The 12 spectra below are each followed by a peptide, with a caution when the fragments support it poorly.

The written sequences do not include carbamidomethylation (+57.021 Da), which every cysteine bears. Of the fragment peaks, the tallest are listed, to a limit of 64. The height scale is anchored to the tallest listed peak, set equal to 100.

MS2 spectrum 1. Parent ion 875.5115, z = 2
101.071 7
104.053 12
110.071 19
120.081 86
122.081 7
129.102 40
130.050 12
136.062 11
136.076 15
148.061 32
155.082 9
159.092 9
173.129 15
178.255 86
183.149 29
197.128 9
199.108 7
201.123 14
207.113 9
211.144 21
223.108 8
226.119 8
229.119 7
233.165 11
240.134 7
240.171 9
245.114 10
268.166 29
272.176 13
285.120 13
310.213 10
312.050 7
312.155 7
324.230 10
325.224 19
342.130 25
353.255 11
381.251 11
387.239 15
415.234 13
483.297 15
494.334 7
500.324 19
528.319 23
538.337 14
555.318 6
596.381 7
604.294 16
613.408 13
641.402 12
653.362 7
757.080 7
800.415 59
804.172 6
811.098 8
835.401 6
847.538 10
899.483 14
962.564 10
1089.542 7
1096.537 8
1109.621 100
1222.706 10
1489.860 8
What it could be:
1. IFGPILPIVPVKNVDE, 0.99
Modifications: none | Formula: C84H136N18O22 | Calculated monoisotopic mass: 1749.0077 Da | Share of listed intensity explained: 51% | Organism: Homo sapiens | Neutral mass: 1749.008 Da
Ions assigned: 148.061 [y1 +E], 604.294 [y5], 800.415 [y7 +PV], 899.483 [y8 +V], 1109.621 [y10 +PI], 555.318 [y10++], 1222.706 [y11 +L], 1489.860 [y14 +GPI], 415.234 [b4], 528.319 [b5 +I], 641.402 [b6 +L], 130.050 [y1-H2O], 233.165 [a2], 387.239 [a4], 500.324 [a5], 613.408 [a6], 268.166 [internal-GPI], 310.213 [internal-PIV], 324.230 [internal-PIL], 325.224 [internal-PVK], 381.251 [internal-GPIL], 538.337 [internal-PVKNV], 653.362 [internal-PVKNVD], 120.081 [immonium F]

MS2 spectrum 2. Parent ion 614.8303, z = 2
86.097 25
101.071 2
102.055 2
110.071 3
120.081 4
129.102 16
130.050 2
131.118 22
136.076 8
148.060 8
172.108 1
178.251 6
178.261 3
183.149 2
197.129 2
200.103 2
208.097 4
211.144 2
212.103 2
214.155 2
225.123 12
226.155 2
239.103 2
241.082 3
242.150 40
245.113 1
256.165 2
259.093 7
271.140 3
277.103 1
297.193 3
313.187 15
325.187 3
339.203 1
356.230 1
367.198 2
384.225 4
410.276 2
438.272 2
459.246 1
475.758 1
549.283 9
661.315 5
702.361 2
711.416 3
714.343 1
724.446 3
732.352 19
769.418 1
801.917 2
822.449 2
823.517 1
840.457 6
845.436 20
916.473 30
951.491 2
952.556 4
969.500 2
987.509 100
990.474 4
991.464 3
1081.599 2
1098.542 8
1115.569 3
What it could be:
1. LQAALARVEEE, 0.99
Modifications: none | Formula: C52H89N15O19 | Calculated monoisotopic mass: 1227.6459 Da | Share of listed intensity explained: 74% | Organism: Homo sapiens | Neutral mass: 1227.646 Da
Ions assigned: 148.060 [y1 +E], 277.103 [y2 +E], 661.315 [y5 +RVE], 732.352 [y6 +A], 845.436 [y7 +L], 916.473 [y8 +A], 987.509 [y9 +A], 1115.569 [y10 +Q], 242.150 [b2 +LQ], 313.187 [b3 +A], 384.225 [b4 +A], 724.446 [b7 +LAR], 823.517 [b8 +V], 952.556 [b9 +E], 1081.599 [b10 +E], 130.050 [y1-H2O], 259.093 [y2-H2O], 714.343 [y6-H2O], 969.500 [y9-H2O], 1098.542 [y10-NH3], 549.283 [y10-H2O++], 225.123 [b2-NH3], 367.198 [b4-NH3], 214.155 [a2], 356.230 [a4], 172.108 [internal-QA-CO], 200.103 [internal-QA], 256.165 [internal-AAL], 271.140 [internal-QAA], 86.097 [immonium L/I], 101.071 [immonium Q], 102.055 [immonium E]

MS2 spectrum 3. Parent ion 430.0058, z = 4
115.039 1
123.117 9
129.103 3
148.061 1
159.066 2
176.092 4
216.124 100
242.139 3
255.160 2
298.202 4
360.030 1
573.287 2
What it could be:
1. AQSKRGILTLKYPIE, 0.60
2. another sequence or form, 0.40
Neutral mass: 1715.994 Da
Ions assigned: 148.061 [y1 +E]

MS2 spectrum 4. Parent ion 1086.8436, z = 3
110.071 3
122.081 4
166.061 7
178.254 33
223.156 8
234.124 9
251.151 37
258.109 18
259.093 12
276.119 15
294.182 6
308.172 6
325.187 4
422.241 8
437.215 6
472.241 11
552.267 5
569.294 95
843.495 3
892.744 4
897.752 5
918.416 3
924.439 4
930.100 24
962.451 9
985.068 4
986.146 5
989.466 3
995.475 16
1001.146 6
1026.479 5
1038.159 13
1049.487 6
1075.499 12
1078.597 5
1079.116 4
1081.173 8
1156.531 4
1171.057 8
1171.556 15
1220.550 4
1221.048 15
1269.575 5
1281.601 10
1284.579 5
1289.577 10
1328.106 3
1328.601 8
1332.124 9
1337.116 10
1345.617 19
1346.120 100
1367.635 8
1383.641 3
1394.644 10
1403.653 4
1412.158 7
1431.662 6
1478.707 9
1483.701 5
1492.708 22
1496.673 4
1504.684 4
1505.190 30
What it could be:
1. LHGEGSSSGKATGDETGAKVERADGYEPPVQE, 0.90
Modifications: none | Formula: C135H212N40O54 | Calculated monoisotopic mass: 3257.5073 Da | Share of listed intensity explained: 42% | Organism: Homo sapiens | Neutral mass: 3257.509 Da
Ions assigned: 276.119 [y2 +QE], 472.241 [y4 +PV], 569.294 [y5 +P], 918.416 [y8 +GYE], 1504.684 [y30++], 251.151 [b2 +LH], 308.172 [b3 +G], 437.215 [b4 +E], 1284.579 [b14], 1171.057 [b24++], 1345.617 [b27++ +GYE], 258.109 [y2-H2O], 259.093 [y2-NH3], 552.267 [y5-NH3], 1496.673 [b16-H2O], 1337.116 [b27-NH3++], 1483.701 [b30-NH3++], 223.156 [a2], 1081.173 [precursor-NH3+++], 294.182 [internal-PPV], 325.187 [internal-PVQ], 422.241 [internal-PPVQ], 110.071 [immonium H], 1171.556 [b24++ isotope]

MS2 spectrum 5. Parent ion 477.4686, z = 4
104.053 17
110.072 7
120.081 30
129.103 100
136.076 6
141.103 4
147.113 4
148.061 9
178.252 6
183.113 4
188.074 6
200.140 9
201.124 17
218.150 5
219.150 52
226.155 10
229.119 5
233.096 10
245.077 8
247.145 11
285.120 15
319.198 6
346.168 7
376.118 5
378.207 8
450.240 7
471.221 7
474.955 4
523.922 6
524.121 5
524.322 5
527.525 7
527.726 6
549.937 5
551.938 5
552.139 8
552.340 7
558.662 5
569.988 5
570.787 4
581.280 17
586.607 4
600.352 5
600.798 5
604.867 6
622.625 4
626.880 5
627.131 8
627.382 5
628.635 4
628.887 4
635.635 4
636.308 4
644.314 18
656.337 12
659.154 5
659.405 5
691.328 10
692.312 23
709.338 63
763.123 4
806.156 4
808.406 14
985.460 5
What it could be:
1. MEDLMSSKDDVGKSVHE, 0.99
Modifications: none | Formula: C77H127N21O31S2 | Calculated monoisotopic mass: 1905.8448 Da | Share of listed intensity explained: 17% | Organism: Homo sapiens | Neutral mass: 1905.845 Da
Ions assigned: 148.061 [y1 +E], 285.120 [y2 +H], 471.221 [y4 +SV], 656.337 [y6 +GK], 378.207 [y7++ +V], 985.460 [y9 +DD], 600.798 [y11++ +SK], 644.314 [y12++ +S], 376.118 [b3 +MED], 233.096 [a2], 104.053 [immonium M], 110.072 [immonium H]

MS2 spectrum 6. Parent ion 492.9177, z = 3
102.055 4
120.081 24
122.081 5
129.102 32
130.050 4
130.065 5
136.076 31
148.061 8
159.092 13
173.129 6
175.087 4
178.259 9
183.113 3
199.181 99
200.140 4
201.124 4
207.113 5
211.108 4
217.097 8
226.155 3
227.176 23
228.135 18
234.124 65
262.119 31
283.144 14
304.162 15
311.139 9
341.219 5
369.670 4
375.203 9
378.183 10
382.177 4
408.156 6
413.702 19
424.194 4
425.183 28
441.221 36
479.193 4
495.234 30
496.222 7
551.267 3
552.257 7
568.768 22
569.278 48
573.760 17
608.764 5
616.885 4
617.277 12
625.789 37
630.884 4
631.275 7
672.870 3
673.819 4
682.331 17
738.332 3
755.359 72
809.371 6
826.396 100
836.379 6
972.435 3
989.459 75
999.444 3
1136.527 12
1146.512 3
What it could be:
1. LLNFYAWQHRE, 0.99
Modifications: none | Formula: C70H97N19O17 | Calculated monoisotopic mass: 1475.7310 Da | Share of listed intensity explained: 86% | Organism: Homo sapiens | Neutral mass: 1475.731 Da
Ions assigned: 148.061 [y1 +E], 304.162 [y2 +R], 441.221 [y3 +H], 569.278 [y4 +Q], 755.359 [y5 +W], 378.183 [y5++], 826.396 [y6 +A], 413.702 [y6++], 989.459 [y7 +Y], 495.234 [y7++], 1136.527 [y8 +F], 568.768 [y8++], 625.789 [y9++ +N], 682.331 [y10++ +L], 227.176 [b2 +LL], 341.219 [b3 +N], 130.050 [y1-H2O], 424.194 [y3-NH3], 551.267 [y4-H2O], 552.257 [y4-NH3], 738.332 [y5-NH3], 369.670 [y5-NH3++], 809.371 [y6-NH3], 972.435 [y7-NH3], 617.277 [y9-NH3++], 673.819 [y10-NH3++], 199.181 [a2], 200.140 [internal-LN-CO], 228.135 [internal-LN], 234.124 [internal-NF-CO], 262.119 [internal-NF], 283.144 [internal-FY-CO], 311.139 [internal-FY], 375.203 [internal-LNF], 382.177 [internal-FYA], 425.183 [internal-NFY], 496.222 [internal-NFYA], 102.055 [immonium E], 120.081 [immonium F], 136.076 [immonium Y], 159.092 [immonium W]

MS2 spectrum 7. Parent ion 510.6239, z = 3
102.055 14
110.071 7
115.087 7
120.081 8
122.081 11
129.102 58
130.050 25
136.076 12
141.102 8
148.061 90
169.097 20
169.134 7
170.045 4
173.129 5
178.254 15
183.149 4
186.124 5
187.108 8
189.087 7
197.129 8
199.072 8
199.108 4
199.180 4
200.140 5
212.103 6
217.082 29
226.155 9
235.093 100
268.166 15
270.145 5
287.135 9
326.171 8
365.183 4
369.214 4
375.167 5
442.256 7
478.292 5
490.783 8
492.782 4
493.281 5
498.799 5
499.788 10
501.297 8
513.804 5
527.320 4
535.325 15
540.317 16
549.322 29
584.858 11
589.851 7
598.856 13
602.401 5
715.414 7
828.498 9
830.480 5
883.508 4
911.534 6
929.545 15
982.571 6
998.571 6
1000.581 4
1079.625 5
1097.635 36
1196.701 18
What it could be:
1. VPNYKLITPAVVSE, 0.99
Modifications: none | Formula: C71H116N16O21 | Calculated monoisotopic mass: 1528.8501 Da | Share of listed intensity explained: 64% | Organism: Homo sapiens | Neutral mass: 1528.850 Da
Ions assigned: 148.061 [y1 +E], 235.093 [y2 +S], 197.129 [b2 +VP], 715.414 [b6], 828.498 [b7 +I], 929.545 [b8 +T], 513.804 [b9++ +P], 1097.635 [b10 +A], 549.322 [b10++], 1196.701 [b11 +V], 598.856 [b11++], 130.050 [y1-H2O], 217.082 [y2-H2O], 911.534 [b8-H2O], 1079.625 [b10-H2O], 540.317 [b10-H2O++], 589.851 [b11-H2O++], 169.134 [a2], 141.102 [internal-PA-CO], 169.097 [internal-PA], 187.108 [internal-VS], 199.108 [internal-TP], 212.103 [internal-PN], 268.166 [internal-PAV], 270.145 [internal-TPA], 369.214 [internal-TPAV], 375.167 [internal-PNY], 102.055 [immonium E], 136.076 [immonium Y]

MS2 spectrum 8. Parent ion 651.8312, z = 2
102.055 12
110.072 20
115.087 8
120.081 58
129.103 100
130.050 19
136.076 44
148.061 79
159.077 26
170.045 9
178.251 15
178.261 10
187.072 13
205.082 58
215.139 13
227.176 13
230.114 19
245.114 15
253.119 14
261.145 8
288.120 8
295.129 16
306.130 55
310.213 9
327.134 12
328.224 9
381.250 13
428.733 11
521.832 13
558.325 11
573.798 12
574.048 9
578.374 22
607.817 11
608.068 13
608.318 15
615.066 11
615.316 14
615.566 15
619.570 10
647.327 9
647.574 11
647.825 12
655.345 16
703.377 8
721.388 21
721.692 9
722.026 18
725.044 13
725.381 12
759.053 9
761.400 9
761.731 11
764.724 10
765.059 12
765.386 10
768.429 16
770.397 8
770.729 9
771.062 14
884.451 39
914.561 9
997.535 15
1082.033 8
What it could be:
1. TQKSIYYITGE, 0.99
Modifications: none | Formula: C59H91N13O20 | Calculated monoisotopic mass: 1301.6503 Da | Share of listed intensity explained: 35% | Organism: Homo sapiens | Neutral mass: 1301.648 Da
Ions assigned: 148.061 [y1 +E], 205.082 [y2 +G], 306.130 [y3 +T], 230.114 [b2 +TQ], 558.325 [b5 +KSI], 721.388 [b6 +Y], 884.451 [b7 +Y], 997.535 [b8 +I], 130.050 [y1-H2O], 187.072 [y2-H2O], 288.120 [y3-H2O], 703.377 [b6-H2O], 102.055 [immonium E], 136.076 [immonium Y]

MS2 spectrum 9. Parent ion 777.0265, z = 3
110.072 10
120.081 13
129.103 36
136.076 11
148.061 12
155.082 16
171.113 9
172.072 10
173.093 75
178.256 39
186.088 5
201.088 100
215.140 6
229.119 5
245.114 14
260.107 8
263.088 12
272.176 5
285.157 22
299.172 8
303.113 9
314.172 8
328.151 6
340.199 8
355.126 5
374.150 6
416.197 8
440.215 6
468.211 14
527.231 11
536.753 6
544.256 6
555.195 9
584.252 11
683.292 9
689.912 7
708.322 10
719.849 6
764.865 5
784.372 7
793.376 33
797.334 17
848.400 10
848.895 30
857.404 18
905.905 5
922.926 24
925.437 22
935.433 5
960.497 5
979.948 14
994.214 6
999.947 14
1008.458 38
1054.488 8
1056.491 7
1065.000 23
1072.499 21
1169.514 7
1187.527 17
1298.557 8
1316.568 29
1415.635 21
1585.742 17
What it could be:
1. AELGNMQGLVEDFKNKYEDE, 0.99
Modifications: none | Formula: C100H153N25O37S | Calculated monoisotopic mass: 2328.0580 Da | Share of listed intensity explained: 78% | Organism: Homo sapiens | Neutral mass: 2328.058 Da
Ions assigned: 148.061 [y1 +E], 263.088 [y2 +D], 555.195 [y4 +YE], 683.292 [y5 +K], 797.334 [y6 +N], 925.437 [y7 +K], 1072.499 [y8 +F], 536.753 [y8++], 1187.527 [y9 +D], 1316.568 [y10 +E], 1415.635 [y11 +V], 708.322 [y11++], 764.865 [y12++ +L], 1585.742 [y13 +G], 793.376 [y13++], 857.404 [y14++ +Q], 922.926 [y15++ +M], 979.948 [y16++ +N], 1008.458 [y17++ +G], 1065.000 [y18++ +L], 201.088 [b2 +AE], 314.172 [b3 +L], 1054.488 [y8-H2O], 1169.514 [y9-H2O], 1298.557 [y10-H2O], 784.372 [y13-H2O++], 848.400 [y14-H2O++], 848.895 [y14-NH3++], 999.947 [y17-NH3++], 1056.491 [y18-NH3++], 468.211 [b5-NH3], 173.093 [a2], 171.113 [internal-LG], 172.072 [internal-GN], 186.088 [internal-QG], 229.119 [internal-VE], 260.107 [internal-MQ], 285.157 [internal-LGN], 299.172 [internal-QGL], 303.113 [internal-GNM], 374.150 [internal-NMQ], 416.197 [internal-LGNM], 120.081 [immonium F], 136.076 [immonium Y]

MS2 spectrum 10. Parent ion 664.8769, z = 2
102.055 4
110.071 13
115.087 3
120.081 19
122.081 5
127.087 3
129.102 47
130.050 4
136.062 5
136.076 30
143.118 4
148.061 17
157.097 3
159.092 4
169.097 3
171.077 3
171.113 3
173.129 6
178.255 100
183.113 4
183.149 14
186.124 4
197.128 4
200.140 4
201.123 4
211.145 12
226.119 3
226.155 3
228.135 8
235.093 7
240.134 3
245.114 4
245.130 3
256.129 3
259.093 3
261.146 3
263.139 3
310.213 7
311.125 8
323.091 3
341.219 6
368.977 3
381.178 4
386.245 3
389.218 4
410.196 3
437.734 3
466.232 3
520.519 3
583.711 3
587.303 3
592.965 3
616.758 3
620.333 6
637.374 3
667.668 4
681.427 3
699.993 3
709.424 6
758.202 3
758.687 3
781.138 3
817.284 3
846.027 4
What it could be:
1. LNLPTGIPIVYE, 0.90
Modifications: none | Formula: C63H101N13O18 | Calculated monoisotopic mass: 1327.7388 Da | Share of listed intensity explained: 21% | Neutral mass: 1327.739 Da
Ions assigned: 148.061 [y1 +E], 311.125 [y2 +Y], 410.196 [y3 +V], 620.333 [y5 +PI], 228.135 [b2 +LN], 341.219 [b3 +L], 709.424 [b7], 130.050 [y1-H2O], 200.140 [a2], 681.427 [a7], 102.055 [immonium E], 136.076 [immonium Y]

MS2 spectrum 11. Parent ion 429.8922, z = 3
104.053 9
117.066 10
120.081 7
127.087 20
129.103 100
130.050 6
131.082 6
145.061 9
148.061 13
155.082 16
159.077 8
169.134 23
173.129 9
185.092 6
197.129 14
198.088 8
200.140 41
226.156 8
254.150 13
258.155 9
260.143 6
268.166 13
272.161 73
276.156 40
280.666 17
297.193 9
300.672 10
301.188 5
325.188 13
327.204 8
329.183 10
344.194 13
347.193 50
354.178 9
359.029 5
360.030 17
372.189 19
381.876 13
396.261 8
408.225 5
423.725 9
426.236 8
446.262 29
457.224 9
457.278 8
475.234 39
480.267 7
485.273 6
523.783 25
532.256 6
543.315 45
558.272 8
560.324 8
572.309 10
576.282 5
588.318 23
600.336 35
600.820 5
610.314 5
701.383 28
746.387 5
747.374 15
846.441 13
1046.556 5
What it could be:
1. SGPSIVHRKCF, 0.90
Modifications: only the fixed ones | Formula: C56H90N18O15S | Calculated monoisotopic mass: 1286.6554 Da | Share of listed intensity explained: 13% | Neutral mass: 1286.655 Da
Ions assigned: 610.314 [y4], 747.374 [y5 +H], 846.441 [y6 +V], 423.725 [y6++], 480.267 [y7++ +I], 1046.556 [y8 +S], 523.783 [y8++], 572.309 [y9++ +P], 381.876 [y9+++], 600.820 [y10++ +G], 145.061 [b2 +SG], 117.066 [a2], 120.081 [immonium F]

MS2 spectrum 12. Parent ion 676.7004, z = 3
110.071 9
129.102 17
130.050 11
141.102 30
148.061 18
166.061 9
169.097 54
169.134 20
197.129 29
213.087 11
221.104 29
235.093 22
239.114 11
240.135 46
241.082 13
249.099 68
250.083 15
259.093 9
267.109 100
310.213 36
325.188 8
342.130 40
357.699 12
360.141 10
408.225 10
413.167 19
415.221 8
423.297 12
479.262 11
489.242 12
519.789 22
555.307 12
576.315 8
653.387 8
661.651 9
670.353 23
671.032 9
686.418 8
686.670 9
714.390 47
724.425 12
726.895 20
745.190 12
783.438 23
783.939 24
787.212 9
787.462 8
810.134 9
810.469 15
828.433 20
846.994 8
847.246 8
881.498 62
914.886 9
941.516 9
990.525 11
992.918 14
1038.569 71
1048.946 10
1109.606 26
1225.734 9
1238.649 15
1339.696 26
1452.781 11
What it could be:
1. EHPVLLTEAPLNPKANRE, 0.99
Modifications: none | Formula: C89H146N26O28 | Calculated monoisotopic mass: 2027.0800 Da | Share of listed intensity explained: 68% | Neutral mass: 2027.079 Da
Ions assigned: 148.061 [y1 +E], 489.242 [y4 +ANR], 714.390 [y6 +PK], 357.699 [y6++], 828.433 [y7 +N], 941.516 [y8 +L], 1038.569 [y9 +P], 519.789 [y9++], 1109.606 [y10 +A], 555.307 [y10++], 1238.649 [y11 +E], 1339.696 [y12 +T], 670.353 [y12++], 1452.781 [y13 +L], 726.895 [y13++], 783.438 [y14++ +L], 881.498 [y16++ +PV], 267.109 [b2 +EH], 576.315 [b5 +PVL], 990.525 [b9], 130.050 [y1-H2O], 249.099 [b2-H2O], 239.114 [a2], 671.032 [precursor-NH3+++], 141.102 [internal-AP-CO], 169.097 [internal-AP], 169.134 [internal-PV-CO], 197.129 [internal-PV], 310.213 [internal-PVL], 325.188 [internal-PLN], 415.221 [internal-LTEA], 423.297 [internal-PVLL], 653.387 [internal-PVLLTE], 110.071 [immonium H], 783.939 [y14++ isotope]

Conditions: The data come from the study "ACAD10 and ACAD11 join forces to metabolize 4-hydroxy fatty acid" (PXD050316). The sample material stems from Homo sapiens. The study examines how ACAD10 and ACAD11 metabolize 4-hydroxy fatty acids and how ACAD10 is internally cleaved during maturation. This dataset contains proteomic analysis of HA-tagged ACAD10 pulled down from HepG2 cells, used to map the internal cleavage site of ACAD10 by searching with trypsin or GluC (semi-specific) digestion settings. HA/SBP-tagged ACAD10 affinity-purified from HepG2 lysate with anti-HA or streptavidin beads; S-Trap digestion with trypsin/LysC; nano-LC reversed-phase C18 gradient; Orbitrap Fusion Lumos DDA with HCD, Orbitrap MS1/MS2; Proteome Discoverer Sequest search. Recorded for this sample: material: cell lysate affinity pull-down; extract: anti-HA pull-down. The digesting enzyme was Glu-C. Fragmentation: HCD; instrument: Orbitrap Fusion Lumos.